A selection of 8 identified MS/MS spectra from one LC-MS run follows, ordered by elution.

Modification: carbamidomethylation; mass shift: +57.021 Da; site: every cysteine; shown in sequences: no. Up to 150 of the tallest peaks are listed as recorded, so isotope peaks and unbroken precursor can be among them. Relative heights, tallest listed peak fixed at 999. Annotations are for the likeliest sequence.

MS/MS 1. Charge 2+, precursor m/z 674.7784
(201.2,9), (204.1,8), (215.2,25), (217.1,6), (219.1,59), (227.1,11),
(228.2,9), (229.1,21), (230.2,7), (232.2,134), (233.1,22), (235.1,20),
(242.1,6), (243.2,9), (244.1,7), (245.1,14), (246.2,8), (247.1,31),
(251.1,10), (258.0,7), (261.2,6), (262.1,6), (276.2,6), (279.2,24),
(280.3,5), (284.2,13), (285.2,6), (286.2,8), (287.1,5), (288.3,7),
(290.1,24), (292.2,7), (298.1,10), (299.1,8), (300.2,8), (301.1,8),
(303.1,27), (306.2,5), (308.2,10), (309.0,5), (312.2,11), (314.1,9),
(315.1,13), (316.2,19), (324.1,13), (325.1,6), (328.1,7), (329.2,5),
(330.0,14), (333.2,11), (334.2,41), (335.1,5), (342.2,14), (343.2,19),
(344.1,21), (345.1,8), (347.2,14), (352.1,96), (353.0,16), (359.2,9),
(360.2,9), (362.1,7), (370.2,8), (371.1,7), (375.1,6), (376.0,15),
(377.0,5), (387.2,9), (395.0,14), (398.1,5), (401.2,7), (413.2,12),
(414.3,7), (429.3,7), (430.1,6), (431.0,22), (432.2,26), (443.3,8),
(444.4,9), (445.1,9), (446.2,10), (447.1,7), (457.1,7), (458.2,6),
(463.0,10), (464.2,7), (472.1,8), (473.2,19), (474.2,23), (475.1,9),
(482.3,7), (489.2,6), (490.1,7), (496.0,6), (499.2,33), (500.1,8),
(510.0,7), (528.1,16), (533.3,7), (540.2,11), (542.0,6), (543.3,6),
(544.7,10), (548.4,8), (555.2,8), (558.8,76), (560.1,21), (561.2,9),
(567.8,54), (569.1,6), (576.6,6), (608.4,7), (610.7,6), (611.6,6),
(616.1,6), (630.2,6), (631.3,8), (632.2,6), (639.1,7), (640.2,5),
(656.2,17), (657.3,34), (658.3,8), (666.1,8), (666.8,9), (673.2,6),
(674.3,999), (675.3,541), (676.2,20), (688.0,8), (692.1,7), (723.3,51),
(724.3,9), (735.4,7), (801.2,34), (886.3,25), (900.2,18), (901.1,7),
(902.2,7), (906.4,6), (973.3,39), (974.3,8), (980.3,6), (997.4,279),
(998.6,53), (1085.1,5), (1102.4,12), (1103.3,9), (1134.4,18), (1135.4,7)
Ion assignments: 232.2 (y2), 303.1 (y3), 432.2 (y4), 723.3 (y6), 886.3 (y7), 973.3 (y8), 247.1 (b2), 376.0 (b3), 463.0 (b4), 215.2 (y2-NH3), 445.1 (b4-H2O), 219.1 (a2), 377.0 (b3 isotope), 724.3 (y6 isotope), 974.3 (y8 isotope)
Matches:
1. DMESYYQEAGR (firm, 99%)
Theoretical neutral mass: 1347.5401 Da
Intensity explained: 12%
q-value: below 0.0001
Protein match: ATP-dependent DNA helicase RecQ (recQ, O34748)
Order taken from the database: D1-M2, Y6-Q7, G10-R11

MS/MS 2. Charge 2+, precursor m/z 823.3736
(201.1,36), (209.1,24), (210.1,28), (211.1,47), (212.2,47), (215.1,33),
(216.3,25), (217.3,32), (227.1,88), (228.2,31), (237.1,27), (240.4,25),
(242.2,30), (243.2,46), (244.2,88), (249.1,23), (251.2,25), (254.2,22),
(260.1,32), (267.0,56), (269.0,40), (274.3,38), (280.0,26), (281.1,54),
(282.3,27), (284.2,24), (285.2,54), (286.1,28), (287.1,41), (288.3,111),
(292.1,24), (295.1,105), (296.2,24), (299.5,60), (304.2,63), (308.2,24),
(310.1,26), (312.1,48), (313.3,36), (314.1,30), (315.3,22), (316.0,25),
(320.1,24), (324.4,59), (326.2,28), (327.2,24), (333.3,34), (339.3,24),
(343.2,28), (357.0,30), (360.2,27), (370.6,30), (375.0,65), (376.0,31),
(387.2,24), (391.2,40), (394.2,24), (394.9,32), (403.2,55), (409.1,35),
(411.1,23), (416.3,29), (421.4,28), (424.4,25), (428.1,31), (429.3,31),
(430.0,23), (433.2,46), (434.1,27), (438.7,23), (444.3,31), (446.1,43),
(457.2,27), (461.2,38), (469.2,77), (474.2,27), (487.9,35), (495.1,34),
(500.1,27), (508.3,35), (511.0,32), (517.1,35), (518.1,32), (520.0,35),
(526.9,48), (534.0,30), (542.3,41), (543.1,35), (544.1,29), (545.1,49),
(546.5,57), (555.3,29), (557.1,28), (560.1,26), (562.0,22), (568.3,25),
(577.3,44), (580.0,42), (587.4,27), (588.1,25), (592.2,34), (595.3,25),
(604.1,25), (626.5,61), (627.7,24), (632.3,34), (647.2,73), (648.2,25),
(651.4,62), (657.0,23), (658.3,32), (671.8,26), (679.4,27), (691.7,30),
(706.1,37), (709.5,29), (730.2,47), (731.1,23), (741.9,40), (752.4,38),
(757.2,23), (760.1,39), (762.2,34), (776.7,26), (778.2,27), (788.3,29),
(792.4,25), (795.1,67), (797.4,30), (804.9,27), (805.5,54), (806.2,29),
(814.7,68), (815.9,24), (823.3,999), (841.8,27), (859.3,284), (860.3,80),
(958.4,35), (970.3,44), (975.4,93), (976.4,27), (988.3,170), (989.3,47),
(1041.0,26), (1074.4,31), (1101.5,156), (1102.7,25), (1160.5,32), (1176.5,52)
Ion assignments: 304.2 (y2), 403.2 (y3), 647.2 (y5), 762.2 (y6), 859.3 (y7), 430.0 (y7²⁺), 988.3 (y8), 1101.5 (y9), 242.2 (b3), 357.0 (b4), 545.1 (b6), 658.3 (b7), 648.2 (y5 isotope), 860.3 (y7 isotope), 989.3 (y8 isotope)
Matches:
1. AVADGMIEPDEDVER (firm, 99%)
Theoretical neutral mass: 1644.7301 Da
Intensity explained: 16%
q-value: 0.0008
Protein match: Probable glycolate oxidase iron-sulfur subunit (glcF, P94534)
Order taken from the database: A1-A3, G5-M6, E11-D12, E14-R15

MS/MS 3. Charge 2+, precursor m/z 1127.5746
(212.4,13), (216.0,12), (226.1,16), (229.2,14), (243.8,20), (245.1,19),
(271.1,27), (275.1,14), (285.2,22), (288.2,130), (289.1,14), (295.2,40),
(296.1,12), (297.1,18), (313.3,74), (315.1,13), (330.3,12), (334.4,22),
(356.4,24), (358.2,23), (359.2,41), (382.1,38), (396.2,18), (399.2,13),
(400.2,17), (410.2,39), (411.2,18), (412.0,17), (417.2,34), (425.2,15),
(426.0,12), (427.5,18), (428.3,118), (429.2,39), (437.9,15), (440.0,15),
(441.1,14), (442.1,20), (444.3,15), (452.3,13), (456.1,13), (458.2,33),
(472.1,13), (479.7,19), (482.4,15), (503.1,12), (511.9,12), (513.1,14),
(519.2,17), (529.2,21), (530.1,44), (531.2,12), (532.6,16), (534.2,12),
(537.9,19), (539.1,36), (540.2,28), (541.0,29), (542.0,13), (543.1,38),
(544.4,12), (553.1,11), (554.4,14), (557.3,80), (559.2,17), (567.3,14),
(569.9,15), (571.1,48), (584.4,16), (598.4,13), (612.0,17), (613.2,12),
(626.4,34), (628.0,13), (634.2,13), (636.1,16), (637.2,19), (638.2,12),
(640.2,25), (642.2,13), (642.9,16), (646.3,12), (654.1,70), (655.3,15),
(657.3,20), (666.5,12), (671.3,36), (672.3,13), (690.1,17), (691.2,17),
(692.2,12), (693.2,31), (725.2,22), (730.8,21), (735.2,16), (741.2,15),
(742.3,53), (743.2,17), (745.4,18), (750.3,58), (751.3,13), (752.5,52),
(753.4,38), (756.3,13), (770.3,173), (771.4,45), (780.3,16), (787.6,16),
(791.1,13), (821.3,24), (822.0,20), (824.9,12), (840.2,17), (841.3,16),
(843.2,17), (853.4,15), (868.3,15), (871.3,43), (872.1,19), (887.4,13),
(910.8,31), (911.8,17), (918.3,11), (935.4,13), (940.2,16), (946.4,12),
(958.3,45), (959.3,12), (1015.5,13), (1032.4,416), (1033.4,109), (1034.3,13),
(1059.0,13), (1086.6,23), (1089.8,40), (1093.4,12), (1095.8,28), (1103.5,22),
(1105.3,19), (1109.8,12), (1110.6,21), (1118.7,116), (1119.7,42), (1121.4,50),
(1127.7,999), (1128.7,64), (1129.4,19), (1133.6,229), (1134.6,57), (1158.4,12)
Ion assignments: 288.2 (y2), 417.2 (y3), 530.1 (y4), 750.3 (y6), 821.3 (y7), 935.4 (y8), 1032.4 (y9), 1133.6 (y10), 313.3 (b3), 428.3 (b4), 557.3 (b5), 671.3 (b6), 770.3 (b7), 871.3 (b8), 958.3 (b9), 1121.4 (b10), 295.2 (b3-H2O), 410.2 (b4-H2O), 539.1 (b5-H2O), 654.1 (b6-NH3), 853.4 (b8-H2O), 285.2 (a3), 529.2 (a5), 742.3 (a7), 1118.7 (p-H2O²⁺), 429.2 (b4 isotope), 531.2 (y4 isotope), 655.3 (b6-NH3 isotope), 672.3 (b6 isotope), 751.3 (y6 isotope), 771.4 (b7 isotope), 959.3 (b9 isotope), 1033.4 (y9 isotope), 1134.6 (y10 isotope)
Matches:
1. KAIDENVTSYTPNAGYLELR (firm, 99%)
Theoretical neutral mass: 2253.1277 Da
Intensity explained: 42%
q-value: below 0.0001
Protein match: Probable N-acetyl-LL-diaminopimelate aminotransferase (dapX, P16524)
Order taken from the database: K1-I3, G15-Y16, L19-R20

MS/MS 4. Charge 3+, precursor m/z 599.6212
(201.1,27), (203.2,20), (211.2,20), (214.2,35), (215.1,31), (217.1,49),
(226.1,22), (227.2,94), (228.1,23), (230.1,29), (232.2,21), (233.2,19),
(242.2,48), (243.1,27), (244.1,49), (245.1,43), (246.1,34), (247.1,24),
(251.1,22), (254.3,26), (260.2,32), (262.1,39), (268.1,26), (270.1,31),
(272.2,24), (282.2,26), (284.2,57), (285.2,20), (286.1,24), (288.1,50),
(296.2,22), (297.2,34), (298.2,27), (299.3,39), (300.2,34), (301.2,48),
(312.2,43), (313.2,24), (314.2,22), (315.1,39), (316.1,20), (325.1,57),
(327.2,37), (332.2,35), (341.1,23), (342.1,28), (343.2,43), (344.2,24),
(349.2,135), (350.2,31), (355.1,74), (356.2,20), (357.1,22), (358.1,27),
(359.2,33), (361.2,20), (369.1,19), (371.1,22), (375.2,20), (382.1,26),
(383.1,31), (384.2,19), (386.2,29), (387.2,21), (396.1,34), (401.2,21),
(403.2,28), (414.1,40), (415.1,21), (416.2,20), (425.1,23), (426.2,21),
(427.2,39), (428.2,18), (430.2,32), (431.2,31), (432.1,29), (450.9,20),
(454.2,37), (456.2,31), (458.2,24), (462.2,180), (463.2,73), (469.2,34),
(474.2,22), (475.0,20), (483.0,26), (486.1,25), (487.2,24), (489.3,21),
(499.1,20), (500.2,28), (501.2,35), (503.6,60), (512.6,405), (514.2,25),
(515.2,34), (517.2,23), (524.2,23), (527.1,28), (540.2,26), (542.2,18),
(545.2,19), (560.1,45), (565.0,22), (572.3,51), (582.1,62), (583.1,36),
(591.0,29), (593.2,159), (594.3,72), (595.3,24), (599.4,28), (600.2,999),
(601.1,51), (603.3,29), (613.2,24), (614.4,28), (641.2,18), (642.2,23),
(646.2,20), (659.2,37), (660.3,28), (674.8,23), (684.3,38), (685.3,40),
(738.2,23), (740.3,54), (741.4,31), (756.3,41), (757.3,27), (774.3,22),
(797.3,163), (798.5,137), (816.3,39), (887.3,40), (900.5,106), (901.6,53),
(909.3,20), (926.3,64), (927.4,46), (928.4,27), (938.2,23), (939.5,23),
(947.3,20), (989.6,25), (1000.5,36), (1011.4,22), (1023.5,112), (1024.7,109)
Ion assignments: 262.1 (y2), 349.2 (y3), 462.2 (y4), 593.2 (y5), 297.2 (y5²⁺), 740.3 (y6), 797.3 (y7), 926.3 (y8), 1023.5 (y9), 512.6 (y9²⁺), 545.2 (b6), 646.2 (b7), 774.3 (b9), 501.2 (b11²⁺), 244.1 (y2-H2O), 414.1 (b5-H2O), 756.3 (b9-H2O), 427.2 (b10-H2O²⁺), 659.2 (b14-H2O²⁺), 350.2 (y3 isotope), 463.2 (y4 isotope), 594.3 (y5 isotope), 741.4 (y6 isotope), 927.4 (y8 isotope)
Matches:
1. GSSEALTGAPEGFMISSR (firm, 99%)
Theoretical neutral mass: 1795.8411 Da
Intensity explained: 27%
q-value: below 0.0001
Protein match: Uncharacterized ABC transporter extracellular-binding protein YurO (yurO, O32156)
Order taken from the database: G1-L6, G8-A9, S17-R18

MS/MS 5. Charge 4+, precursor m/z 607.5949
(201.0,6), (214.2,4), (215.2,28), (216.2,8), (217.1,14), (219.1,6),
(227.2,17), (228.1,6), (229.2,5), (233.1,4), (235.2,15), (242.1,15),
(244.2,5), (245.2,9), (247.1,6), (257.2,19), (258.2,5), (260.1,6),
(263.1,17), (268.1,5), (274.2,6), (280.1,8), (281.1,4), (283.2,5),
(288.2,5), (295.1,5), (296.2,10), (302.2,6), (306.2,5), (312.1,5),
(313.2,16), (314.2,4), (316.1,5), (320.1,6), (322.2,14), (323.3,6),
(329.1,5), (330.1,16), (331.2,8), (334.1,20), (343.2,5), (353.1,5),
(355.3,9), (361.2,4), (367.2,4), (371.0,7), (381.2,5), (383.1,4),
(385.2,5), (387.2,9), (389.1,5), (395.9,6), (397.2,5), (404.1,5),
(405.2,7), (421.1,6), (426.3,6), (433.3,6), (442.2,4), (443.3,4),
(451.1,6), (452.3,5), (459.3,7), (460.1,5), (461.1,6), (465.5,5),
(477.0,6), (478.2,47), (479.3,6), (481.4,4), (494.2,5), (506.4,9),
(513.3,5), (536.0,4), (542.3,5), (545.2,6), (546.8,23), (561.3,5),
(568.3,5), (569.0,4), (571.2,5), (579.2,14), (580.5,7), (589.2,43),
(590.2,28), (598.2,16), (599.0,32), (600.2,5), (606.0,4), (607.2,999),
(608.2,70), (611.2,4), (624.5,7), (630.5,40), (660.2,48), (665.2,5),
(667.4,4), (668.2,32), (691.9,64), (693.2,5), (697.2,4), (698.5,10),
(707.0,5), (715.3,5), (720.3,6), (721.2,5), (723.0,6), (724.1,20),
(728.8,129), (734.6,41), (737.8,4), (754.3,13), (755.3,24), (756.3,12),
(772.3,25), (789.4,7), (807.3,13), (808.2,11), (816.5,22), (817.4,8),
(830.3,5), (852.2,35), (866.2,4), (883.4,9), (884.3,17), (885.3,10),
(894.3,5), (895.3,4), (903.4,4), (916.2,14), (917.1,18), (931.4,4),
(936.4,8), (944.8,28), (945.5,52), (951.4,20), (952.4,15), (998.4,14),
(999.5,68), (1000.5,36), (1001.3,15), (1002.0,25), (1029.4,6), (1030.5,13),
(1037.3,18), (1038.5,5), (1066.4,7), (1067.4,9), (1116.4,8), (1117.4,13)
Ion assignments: 288.2 (y2), 579.2 (y5), 789.4 (y7), 660.2 (y11²⁺), 724.1 (y12²⁺), 816.5 (y14²⁺), 852.2 (y15²⁺), 630.5 (y17³⁺), 1002.0 (y18²⁺), 1037.3 (y19²⁺), 691.9 (y19³⁺), 734.6 (y20³⁺), 227.2 (b2), 355.3 (b3), 426.3 (b4), 728.8 (y20-H2O³⁺ or y20-NH3³⁺)
Matches:
1. ILQALGEAGKQPERFPIGYALR (firm, 99%)
Theoretical neutral mass: 2426.3434 Da
Intensity explained: 17%
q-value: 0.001
Protein match: DNA polymerase/3'-5' exonuclease PolX (polX, P94544)
Order taken from the database: G6-E7, G9-K10, P12-F15, P16-I17, G18-A20, L21-R22

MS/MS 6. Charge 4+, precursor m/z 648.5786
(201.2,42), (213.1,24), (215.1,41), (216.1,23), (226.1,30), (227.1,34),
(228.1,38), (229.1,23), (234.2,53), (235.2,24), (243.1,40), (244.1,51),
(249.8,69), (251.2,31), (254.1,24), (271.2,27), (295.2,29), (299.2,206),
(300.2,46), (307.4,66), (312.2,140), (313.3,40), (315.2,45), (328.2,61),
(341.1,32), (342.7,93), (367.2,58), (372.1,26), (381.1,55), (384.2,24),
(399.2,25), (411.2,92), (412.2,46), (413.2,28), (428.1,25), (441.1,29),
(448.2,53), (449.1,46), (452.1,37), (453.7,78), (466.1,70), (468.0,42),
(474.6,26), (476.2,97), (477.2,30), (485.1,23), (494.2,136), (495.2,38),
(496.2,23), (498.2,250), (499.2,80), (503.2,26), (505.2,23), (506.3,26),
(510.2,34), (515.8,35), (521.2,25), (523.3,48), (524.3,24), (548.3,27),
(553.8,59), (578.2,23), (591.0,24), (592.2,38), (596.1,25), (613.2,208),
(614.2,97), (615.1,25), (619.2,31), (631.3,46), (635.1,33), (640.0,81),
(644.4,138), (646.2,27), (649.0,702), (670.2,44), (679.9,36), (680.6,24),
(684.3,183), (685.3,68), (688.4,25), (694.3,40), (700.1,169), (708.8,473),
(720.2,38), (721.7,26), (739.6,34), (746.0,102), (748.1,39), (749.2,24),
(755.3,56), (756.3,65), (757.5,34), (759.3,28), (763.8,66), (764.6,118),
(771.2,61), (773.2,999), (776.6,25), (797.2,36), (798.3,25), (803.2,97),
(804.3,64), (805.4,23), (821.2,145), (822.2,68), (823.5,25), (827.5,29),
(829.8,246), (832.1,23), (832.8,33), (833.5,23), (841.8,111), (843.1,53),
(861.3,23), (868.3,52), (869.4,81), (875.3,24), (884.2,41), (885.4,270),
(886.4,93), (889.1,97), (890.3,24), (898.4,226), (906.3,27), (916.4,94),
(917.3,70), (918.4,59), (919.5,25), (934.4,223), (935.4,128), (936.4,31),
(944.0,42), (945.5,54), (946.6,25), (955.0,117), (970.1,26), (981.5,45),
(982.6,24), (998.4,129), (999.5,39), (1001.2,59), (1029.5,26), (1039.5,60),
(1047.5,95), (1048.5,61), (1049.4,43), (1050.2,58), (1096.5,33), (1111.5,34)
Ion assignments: 312.2 (y2), 411.2 (y3), 498.2 (y4), 613.2 (y5), 684.3 (y6), 342.7 (y6²⁺), 1039.5 (y9), 708.8 (y12²⁺), 773.2 (y13²⁺), 829.8 (y14²⁺), 244.1 (b2), 494.2 (b4), 821.2 (b7), 934.4 (b8), 841.8 (b14²⁺), 898.4 (b15²⁺), 955.0 (b16²⁺), 476.2 (b4-H2O), 803.2 (b7-H2O), 916.4 (b8-H2O), 700.1 (y18³⁺ or y12-NH3²⁺), 1047.5 (b9 or b18²⁺), 495.2 (b4 isotope), 499.2 (y4 isotope), 614.2 (y5 isotope), 685.3 (y6 isotope), 822.2 (b7 isotope), 935.4 (b8 isotope)
Matches:
1. ENLHPDDLIEGYRELLADSVHR (firm, 99%)
Theoretical neutral mass: 2590.2776 Da
Intensity explained: 44%
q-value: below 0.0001
Protein match: Asparagine synthetase [glutamine-hydrolyzing] 2 (asnH, P42113)
Order taken from the database: E1-N2, L3-H4, P5-D7, G11-R13, H21-R22

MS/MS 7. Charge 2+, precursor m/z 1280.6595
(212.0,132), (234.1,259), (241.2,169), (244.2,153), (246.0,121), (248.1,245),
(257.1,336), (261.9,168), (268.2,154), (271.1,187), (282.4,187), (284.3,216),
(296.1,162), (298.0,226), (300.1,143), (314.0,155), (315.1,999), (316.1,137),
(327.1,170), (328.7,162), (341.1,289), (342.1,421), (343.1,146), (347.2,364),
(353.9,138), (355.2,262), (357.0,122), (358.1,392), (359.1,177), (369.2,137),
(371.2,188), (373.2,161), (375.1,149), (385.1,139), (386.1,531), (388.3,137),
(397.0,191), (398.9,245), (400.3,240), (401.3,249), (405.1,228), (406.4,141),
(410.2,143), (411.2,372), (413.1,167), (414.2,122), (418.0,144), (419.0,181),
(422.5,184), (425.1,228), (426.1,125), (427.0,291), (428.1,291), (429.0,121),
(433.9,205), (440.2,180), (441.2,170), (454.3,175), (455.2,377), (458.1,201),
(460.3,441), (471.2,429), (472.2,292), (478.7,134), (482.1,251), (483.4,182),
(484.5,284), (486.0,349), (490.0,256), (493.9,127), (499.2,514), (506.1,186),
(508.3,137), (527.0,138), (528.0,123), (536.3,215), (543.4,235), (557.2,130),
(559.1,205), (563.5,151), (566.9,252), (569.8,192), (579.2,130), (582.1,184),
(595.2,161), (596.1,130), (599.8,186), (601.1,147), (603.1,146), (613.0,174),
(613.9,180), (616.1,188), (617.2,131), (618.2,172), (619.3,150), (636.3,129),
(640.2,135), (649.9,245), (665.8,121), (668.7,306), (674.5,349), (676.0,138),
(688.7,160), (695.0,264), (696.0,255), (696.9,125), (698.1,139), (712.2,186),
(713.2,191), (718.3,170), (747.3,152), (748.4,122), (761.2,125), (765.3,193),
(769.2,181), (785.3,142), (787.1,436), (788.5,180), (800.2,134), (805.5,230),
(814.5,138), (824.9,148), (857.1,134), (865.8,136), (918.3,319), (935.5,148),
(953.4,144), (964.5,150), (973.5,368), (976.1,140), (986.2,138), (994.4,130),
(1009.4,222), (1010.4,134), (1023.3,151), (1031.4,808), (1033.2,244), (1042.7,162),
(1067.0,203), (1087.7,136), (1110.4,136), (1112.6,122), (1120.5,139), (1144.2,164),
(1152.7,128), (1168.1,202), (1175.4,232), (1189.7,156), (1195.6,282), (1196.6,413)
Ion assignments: 248.1 (y2), 347.2 (y3), 460.3 (y4), 674.5 (y6), 973.5 (y9), 1031.4 (y19²⁺), 315.1 (b3), 428.1 (b4), 499.2 (b5), 953.4 (b9), 298.0 (b3-NH3), 410.2 (b4-H2O), 411.2 (b4-NH3), 482.1 (b5-NH3), 579.2 (b6-NH3), 471.2 (a5)
Matches:
1. GQEIAPEDLSASFQNSVIDVLVTK (good, 90%)
Theoretical neutral mass: 2559.3068 Da
Intensity explained: 19%
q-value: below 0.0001
Protein match: tRNA N6-adenosine threonylcarbamoyltransferase (tsaD, O05518)
Order taken from the database: G1-E3, P6-L9, S10-N15, S16-I18, D19-V20, T23-K24

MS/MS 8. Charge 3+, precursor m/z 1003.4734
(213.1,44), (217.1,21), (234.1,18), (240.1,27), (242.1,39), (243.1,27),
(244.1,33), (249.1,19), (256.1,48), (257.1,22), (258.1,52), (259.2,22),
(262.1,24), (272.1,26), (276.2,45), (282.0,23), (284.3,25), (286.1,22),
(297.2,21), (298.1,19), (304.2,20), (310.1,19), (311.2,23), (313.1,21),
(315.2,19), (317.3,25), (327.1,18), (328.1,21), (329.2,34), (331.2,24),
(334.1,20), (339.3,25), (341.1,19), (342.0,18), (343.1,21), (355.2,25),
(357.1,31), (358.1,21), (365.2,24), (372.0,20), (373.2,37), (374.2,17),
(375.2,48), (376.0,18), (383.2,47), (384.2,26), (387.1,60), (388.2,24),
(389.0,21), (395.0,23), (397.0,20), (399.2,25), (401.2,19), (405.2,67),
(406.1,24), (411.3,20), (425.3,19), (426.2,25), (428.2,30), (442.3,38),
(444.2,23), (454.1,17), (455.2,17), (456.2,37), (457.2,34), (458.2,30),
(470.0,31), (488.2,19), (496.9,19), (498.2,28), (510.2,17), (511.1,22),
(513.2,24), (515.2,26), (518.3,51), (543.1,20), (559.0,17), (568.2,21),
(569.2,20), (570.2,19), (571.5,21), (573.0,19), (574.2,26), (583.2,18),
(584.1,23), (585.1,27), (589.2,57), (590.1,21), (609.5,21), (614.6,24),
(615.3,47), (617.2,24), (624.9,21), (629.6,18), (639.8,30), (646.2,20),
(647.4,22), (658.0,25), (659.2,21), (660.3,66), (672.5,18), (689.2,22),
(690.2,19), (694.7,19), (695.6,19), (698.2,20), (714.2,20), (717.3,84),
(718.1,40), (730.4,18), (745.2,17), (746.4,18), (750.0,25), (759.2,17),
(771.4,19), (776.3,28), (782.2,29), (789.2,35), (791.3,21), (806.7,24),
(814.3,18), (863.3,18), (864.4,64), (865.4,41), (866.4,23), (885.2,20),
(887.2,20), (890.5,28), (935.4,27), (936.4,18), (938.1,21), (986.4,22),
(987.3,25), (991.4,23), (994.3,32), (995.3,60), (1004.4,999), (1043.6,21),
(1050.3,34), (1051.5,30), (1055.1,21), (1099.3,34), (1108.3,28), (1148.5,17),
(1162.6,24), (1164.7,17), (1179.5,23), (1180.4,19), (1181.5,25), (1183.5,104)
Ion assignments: 276.2 (y2), 405.2 (y3), 518.3 (y4), 589.2 (y5), 660.3 (y6), 717.3 (y7), 864.4 (y8), 935.4 (y9), 1050.3 (y10), 1179.5 (y11), 272.1 (b3), 488.2 (b5), 617.2 (b6), 244.1 (a3), 406.1 (y3 isotope), 590.1 (y5 isotope), 718.1 (y7 isotope), 865.4 (y8 isotope), 936.4 (y9 isotope), 1180.4 (y11 isotope)
Matches:
1. ALSESEWNETVAALQEAEDAFGAAIEEK (good, 90%)
Theoretical neutral mass: 3007.3935 Da
Intensity explained: 16%
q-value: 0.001
Protein match: Nuclease SbcCD subunit C (sbcC, O06714)
Order taken from the database: A1-S3, E4-S5, W7-A17, E27-K28

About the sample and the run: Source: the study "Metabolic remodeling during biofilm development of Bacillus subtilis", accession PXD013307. Organism: Bacillus subtilis subsp. subtilis NCIB 3610 = ATCC 6051 = DSM 10. The sample: strain: NCIB 3610; material: pellicle biofilm cells; time: 28 h. Protease for the digest: trypsin. Fragmentation = HCD. Low-resolution MS/MS; allow 0.5 m/z on fragment masses.